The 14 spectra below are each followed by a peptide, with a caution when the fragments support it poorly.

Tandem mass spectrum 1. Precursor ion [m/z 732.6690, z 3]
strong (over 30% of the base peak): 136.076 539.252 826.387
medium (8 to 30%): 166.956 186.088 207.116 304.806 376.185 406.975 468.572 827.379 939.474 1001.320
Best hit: GGAYYSDAAC[+71.0371]NLISSIYNDK
Confidence in the match: fairly high, 90%
Observed mass: 2194.985 Da
Assignments:
ion	m/z
Y immonium	136.08
b3	186.09
y3	376.19
y4	539.25
y7	826.39
y8	939.47

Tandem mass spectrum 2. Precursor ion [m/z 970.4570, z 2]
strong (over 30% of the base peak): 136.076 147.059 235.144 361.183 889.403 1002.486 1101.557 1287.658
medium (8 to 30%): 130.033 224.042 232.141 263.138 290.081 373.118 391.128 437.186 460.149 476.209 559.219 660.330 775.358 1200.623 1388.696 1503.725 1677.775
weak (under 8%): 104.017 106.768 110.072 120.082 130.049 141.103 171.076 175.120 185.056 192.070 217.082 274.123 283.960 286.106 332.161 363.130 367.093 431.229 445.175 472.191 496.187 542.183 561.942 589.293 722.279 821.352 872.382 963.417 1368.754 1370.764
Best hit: YVC[+71.0371]DTSVVLNDALDEGR
Confidence in the match: fairly high, 90%
Observed mass: 1938.899 Da
Assignments:
ion	m/z
Y immonium	136.08
y1	175.12
internal-DT	217.08
y2	232.14
a2	235.14
b2	263.14
internal-VC[+71.0371]	274.12
internal-C[+71.0371]D	290.08
y3	361.18
internal-C[+71.0371]DT-H2O	373.12
internal-C[+71.0371]DT	391.13
b3	437.19
y4	476.21
y5	589.29
y6	660.33
b6-H2O	722.28
y7	775.36
b7-H2O	821.35
y8-NH3	872.38
y8	889.40
y9	1002.49
y10	1101.56
y11	1200.62
y12	1287.66
y13	1388.70
y14	1503.73
y15	1677.78

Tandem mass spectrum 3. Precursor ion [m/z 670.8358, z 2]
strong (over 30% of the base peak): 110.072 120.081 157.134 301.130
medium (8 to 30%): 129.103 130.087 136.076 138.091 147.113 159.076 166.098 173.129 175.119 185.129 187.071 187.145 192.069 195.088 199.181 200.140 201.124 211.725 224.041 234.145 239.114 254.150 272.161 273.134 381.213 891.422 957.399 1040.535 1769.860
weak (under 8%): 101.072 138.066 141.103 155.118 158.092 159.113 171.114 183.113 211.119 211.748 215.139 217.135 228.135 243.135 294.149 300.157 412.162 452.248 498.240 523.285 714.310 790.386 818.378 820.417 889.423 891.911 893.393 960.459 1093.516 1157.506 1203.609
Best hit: HYEQLFAAFSK
Confidence in the match: high, 99%
Mods: none; Precursor error: +0.7 ppm; Observed mass: 1339.657 Da
Assignments:
ion	m/z
Q immonium	101.07
H immonium	110.07
F immonium	120.08
y1-H2O	129.10
y1-NH3	130.09
Y immonium	136.08
y1	147.11
y2	234.15
a2	273.13
b2	301.13
y3	381.21
b3-H2O	412.16
y4	452.25
y5	523.29
a6	790.39
b6	818.38
b7	889.42
b8	960.46
y9	1040.54
y10	1203.61

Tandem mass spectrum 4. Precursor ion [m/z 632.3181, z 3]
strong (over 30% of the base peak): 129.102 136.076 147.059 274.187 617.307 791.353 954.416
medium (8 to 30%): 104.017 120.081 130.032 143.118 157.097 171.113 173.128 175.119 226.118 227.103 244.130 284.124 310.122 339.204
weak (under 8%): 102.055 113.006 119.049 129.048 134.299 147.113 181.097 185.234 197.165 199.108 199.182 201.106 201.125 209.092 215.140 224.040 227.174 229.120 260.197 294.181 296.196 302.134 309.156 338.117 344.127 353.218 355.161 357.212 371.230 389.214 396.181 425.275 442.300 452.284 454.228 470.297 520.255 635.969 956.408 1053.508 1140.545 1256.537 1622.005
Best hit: GVSLLGIDSVYC[+71.0371]PMDVR
Confidence in the match: fairly high, 90%
Observed mass: 1893.932 Da
Assignments:
ion	m/z
a2	129.10
Y immonium	136.08
internal-LG-CO	143.12
b2	157.10
internal-LG	171.11
internal-SL-CO	173.13
y1	175.12
internal-LL-CO	199.18
internal-SL	201.13
b3-H2O	226.12
internal-LL	227.17
internal-ID	229.12
b3	244.13
y2	274.19
internal-DSV-H2O	284.12
internal-DSV	302.13
y5^2	309.16
internal-YC[+71.0371]-CO	310.12
internal-YC[+71.0371]	338.12
b4-H2O	339.20
internal-PMD	344.13
b4	357.21
internal-SLLG	371.23
y3	389.21
y6^2	396.18
a5	442.30
b5-H2O	452.28
b5	470.30
y4	520.26
y5	617.31
y6	791.35
y7	954.42

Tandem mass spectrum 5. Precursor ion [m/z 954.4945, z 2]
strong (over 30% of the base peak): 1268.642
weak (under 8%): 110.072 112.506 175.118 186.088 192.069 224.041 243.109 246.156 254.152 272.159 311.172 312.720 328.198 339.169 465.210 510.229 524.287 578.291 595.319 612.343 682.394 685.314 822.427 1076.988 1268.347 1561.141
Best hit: ANGLNGIPSVC[+71.0371]ESVHIAR
Confidence in the match: fairly high, 90%
Observed mass: 1906.974 Da
Assignments:
ion	m/z
H immonium	110.07
y1	175.12
b2	186.09
b3	243.11
y2	246.16
b4-NH3	339.17
b6-NH3	510.23
y6	682.39
y11	1268.64

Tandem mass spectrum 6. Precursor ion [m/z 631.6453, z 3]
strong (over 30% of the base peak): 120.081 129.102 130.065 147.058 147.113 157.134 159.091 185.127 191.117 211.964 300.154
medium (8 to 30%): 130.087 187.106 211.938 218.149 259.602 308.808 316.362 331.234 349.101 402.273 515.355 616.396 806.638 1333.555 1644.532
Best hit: ALDVC[+71.0371]C[+71.0371]GTADWTIALAK
Confidence in the match: fairly high, 90%
Observed mass: 1891.914 Da
Assignments:
ion	m/z
y1-H2O	129.10
y1-NH3	130.09
y1	147.11
a2	157.13
W immonium	159.09
b2	185.13
y2	218.15
b3	300.15
y3	331.23
internal-C[+71.0371]C[+71.0371]	349.10
y4	402.27
y5	515.36
y6	616.40

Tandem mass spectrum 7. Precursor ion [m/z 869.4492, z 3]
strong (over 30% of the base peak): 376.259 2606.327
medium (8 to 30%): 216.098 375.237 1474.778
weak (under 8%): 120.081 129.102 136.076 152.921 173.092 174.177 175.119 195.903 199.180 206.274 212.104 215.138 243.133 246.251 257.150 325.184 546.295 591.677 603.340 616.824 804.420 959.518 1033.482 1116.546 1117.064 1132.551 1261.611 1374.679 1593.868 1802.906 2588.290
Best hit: RRGELVSC[+71.0371]FLLEVNDSLNDISR
Confidence in the match: fairly high, 90%
Observed mass: 2605.326 Da
Assignments:
ion	m/z
F immonium	120.08
y1	175.12
y3	375.24
b10^2	616.82
y7	804.42
y9	1033.48
b19^2	1116.55
y10	1132.55
y11	1261.61
y12	1374.68
b12	1474.78
b15	1802.91
precursor	2606.33

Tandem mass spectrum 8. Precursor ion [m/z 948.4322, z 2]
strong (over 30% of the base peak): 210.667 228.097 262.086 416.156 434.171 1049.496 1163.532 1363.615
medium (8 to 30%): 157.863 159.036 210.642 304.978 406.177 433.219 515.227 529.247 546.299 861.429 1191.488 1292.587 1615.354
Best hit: SC[+71.0371]ATVAENGMSIDLSGNR
Confidence in the match: fairly high, 90%
Observed mass: 1894.850 Da
Assignments:
ion	m/z
b2	262.09
a4	406.18
b4-H2O	416.16
y4	433.22
b4	434.17
b5-H2O	515.23
y5	546.30
y8	861.43
y10	1049.50
y11	1163.53
y12	1292.59
y13	1363.62

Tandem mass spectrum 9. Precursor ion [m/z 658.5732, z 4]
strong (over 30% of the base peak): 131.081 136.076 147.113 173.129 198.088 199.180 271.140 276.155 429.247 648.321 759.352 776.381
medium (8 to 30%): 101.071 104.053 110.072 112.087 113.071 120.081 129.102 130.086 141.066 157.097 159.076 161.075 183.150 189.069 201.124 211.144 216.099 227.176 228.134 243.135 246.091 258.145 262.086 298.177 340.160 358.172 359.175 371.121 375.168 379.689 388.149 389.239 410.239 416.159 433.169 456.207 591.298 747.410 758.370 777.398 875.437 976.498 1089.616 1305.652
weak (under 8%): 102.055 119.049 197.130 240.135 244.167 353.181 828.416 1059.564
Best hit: GTGMSPLAQILHDNGYTVQGSDIEK
Confidence in the match: fairly high, 90%
Mods: none; Precursor error: -0.4 ppm; Observed mass: 2630.264 Da
Assignments:
ion	m/z
Q immonium	101.07
E immonium	102.06
M immonium	104.05
H immonium	110.07
y1-H2O	129.10
y1-NH3	130.09
a2	131.08
Y immonium	136.08
b2-H2O	141.07
y1	147.11
b2	159.08
internal-GM-CO	161.08
internal-TV-CO	173.13
internal-PL-CO	183.15
internal-GM	189.07
b3-H2O	198.09
internal-IL-CO	199.18
internal-TV	201.12
internal-PL	211.14
b3	216.10
internal-IL	227.18
internal-VQ	228.13
internal-IE	243.14
y2-H2O	258.15
y2	276.16
internal-SPL	298.18
y7-H2O^2	379.69
internal-QGSD	388.15
y3	389.24
internal-PLAQ	410.24
b5-H2O	416.16
y5	591.30
y6	648.32
y7-H2O	758.37
y7-NH3	759.35
y7	776.38
y8	875.44
y9	976.50

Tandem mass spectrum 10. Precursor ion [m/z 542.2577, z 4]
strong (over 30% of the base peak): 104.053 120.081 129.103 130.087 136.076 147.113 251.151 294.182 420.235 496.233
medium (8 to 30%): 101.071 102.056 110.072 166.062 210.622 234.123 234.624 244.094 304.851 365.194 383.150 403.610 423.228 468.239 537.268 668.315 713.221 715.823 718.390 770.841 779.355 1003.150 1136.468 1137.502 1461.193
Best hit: IHGGMIQEDRFDVMNEFK
Confidence in the match: high, 99%
Mods: none; Precursor error: -0.8 ppm; Observed mass: 2165.002 Da
Assignments:
ion	m/z
Q immonium	101.07
E immonium	102.06
M immonium	104.05
H immonium	110.07
F immonium	120.08
y1-H2O	129.10
y1-NH3	130.09
y1	147.11
internal-NE	244.09
b2	251.15
y2	294.18
b4	365.19
internal-HGGM	383.15
y3	423.23
a5	468.24
b5	496.23
y4	537.27
y5	668.32
y12-NH3^2	770.84
y12^2	779.36

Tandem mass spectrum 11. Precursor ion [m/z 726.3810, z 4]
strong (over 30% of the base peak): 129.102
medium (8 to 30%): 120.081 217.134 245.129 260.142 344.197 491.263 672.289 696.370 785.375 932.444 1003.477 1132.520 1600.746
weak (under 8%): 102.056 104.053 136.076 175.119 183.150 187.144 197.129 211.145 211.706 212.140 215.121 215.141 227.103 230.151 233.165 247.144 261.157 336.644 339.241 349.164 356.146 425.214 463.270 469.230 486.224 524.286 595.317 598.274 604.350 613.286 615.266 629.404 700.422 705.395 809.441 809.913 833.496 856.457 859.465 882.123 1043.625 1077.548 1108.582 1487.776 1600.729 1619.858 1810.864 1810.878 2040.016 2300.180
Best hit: MKPFVFITKPIPEEIEAFIGEHC[+71.0371]R
Confidence in the match: fairly high, 90%
Observed mass: 2901.495 Da
Assignments:
ion	m/z
E immonium	102.06
M immonium	104.05
F immonium	120.08
y1	175.12
b2	260.14
y5^2	336.64
internal-KPI	339.24
internal-PFV	344.20
y2	349.16
internal-PEE	356.15
internal-IPEE	469.23
y3	486.22
internal-PFVF	491.26
internal-PEEIE	598.27
internal-PFVFI	604.35
y4	615.27
y5	672.29
internal-PFVFIT	705.40
y6	785.38
y7	932.44
y8	1003.48
y9	1132.52
y13	1600.75
y15	1810.88
y17	2040.02
y19	2300.18

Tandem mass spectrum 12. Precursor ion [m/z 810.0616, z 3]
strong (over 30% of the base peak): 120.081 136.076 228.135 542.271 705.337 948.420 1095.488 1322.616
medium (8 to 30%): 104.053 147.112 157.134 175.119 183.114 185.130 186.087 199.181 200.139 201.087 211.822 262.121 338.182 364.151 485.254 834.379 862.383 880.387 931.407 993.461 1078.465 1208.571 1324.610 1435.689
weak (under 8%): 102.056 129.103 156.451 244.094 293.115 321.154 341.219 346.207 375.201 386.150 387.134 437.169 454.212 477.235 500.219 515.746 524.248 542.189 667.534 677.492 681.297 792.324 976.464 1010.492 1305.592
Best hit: QGMSLYEALINLFNEYGFYR
Confidence in the match: high, 99%
Mods: none; Precursor error: +2.5 ppm; Observed mass: 2427.163 Da
Assignments:
ion	m/z
E immonium	102.06
M immonium	104.05
F immonium	120.08
Y immonium	136.08
internal-AL-CO	157.13
y1	175.12
internal-AL	185.13
b2	186.09
internal-IN-CO	200.14
internal-EA	201.09
internal-IN	228.14
internal-NE	244.09
internal-FN	262.12
internal-YE	293.12
y2-NH3	321.15
y2	338.18
internal-LIN	341.22
internal-YEA	364.15
internal-NLF	375.20
b4-H2O	386.15
b4-NH3	387.13
internal-LYEA	477.24
y3	485.25
b5-NH3	500.22
y4	542.27
y5	705.34
b7-NH3	792.32
y6	834.38
b8-H2O	862.38
b8	880.39
y7	948.42
b9	993.46
y8-NH3	1078.47
y8	1095.49
y9	1208.57
y10-NH3	1305.59
y10	1322.62
y11	1435.69

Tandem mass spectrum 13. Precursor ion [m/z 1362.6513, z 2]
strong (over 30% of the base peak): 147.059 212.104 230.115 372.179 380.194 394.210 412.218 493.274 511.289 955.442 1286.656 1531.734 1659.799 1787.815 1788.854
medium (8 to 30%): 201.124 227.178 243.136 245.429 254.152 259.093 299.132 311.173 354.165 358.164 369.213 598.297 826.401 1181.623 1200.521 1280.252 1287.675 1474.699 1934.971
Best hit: AASLSVC[+71.0371]SFGAQGGMPTRNEVEELLS
Confidence in the match: low, 60%
Observed mass: 2723.288 Da
Assignments:
ion	m/z
y2-H2O	201.12
b3-H2O	212.10
b3	230.12
internal-EEL-H2O	354.17
internal-EEL	372.18
b5-H2O	412.22
b6-H2O	511.29
internal-PTRNE	598.30
y11	1286.66
y13	1474.70
y14	1531.73
y15	1659.80

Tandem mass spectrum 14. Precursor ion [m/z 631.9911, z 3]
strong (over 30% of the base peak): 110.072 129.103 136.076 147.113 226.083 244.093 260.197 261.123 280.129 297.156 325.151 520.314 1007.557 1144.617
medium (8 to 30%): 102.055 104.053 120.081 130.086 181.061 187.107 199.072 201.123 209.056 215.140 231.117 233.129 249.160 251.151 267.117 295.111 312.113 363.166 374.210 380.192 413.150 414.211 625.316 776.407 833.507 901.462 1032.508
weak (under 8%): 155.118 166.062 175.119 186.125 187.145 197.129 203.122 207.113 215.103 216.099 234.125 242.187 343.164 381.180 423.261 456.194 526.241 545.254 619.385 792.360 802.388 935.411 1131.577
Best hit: ENVMYIHC[+71.0371]TLVPYIK
Confidence in the match: fairly high, 90%
Observed mass: 1892.951 Da
Assignments:
ion	m/z
a1	102.06
M immonium	104.05
H immonium	110.07
y1-H2O	129.10
y1-NH3	130.09
Y immonium	136.08
y1	147.11
internal-TL-CO	187.15
internal-VP	197.13
internal-VM-CO	203.12
internal-TL	215.14
a2	216.10
b2-H2O	226.08
internal-VM	231.12
internal-PY-CO	233.13
y2-H2O	242.19
b2	244.09
internal-IH	251.15
y2	260.20
internal-PY	261.12
internal-MY-CO	267.12
internal-MY	295.11
internal-HC[+71.0371]	312.11
b3-H2O	325.15
b3	343.16
internal-PYI	374.21
internal-YIH	414.21
y3	423.26
b4-H2O	456.19
y4	520.31
internal-IHC[+71.0371]T	526.24
internal-MYIH	545.25
y5	619.39
y12^2	776.41
y7	833.51
y8	1007.56
y9	1144.62

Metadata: The sample was prepared from Bacillus subtilis subsp. subtilis str. 168. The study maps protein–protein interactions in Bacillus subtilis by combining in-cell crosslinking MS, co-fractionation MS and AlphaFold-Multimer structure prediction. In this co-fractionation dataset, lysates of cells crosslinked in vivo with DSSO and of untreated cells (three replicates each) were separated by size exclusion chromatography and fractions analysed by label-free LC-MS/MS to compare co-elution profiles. Cleaved with trypsin. What were the spectra measured on? Q Exactive.